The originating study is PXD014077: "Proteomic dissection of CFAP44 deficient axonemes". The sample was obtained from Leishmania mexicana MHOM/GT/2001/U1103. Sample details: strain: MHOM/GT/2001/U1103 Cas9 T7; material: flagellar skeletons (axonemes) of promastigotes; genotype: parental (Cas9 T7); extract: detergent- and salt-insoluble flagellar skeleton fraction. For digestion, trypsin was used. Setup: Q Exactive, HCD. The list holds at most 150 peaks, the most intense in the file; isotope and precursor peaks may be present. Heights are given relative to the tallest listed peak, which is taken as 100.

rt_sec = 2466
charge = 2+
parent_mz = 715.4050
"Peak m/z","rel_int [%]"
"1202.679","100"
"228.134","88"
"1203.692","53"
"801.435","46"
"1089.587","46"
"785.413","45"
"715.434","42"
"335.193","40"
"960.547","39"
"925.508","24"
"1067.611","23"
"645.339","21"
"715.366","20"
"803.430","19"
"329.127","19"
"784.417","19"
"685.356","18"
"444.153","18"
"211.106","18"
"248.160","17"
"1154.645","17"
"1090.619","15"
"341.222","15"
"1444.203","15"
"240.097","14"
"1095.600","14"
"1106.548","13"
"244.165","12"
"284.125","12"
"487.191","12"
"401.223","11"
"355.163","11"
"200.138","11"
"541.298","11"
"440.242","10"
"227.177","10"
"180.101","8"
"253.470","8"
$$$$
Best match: VQLEAIRDAVSTK
Conf.: very strong
Mods: none
Molecular formula: C61H108N18O21
Mass error: +1.3 ppm
Share of listed intensity explained: 49%
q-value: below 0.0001
Residues the ladder does not order: V1-Q2, I6-D8, A9-V10, T12-K13
Assigned peaks:
200.138 a2
211.106 b2-NH3
228.134 b2
248.160 y2
335.193 y3
341.222 b3
541.298 b5
925.508 b8
960.547 y9
1089.587 y10
1202.679 y11
1203.692 y11 isotope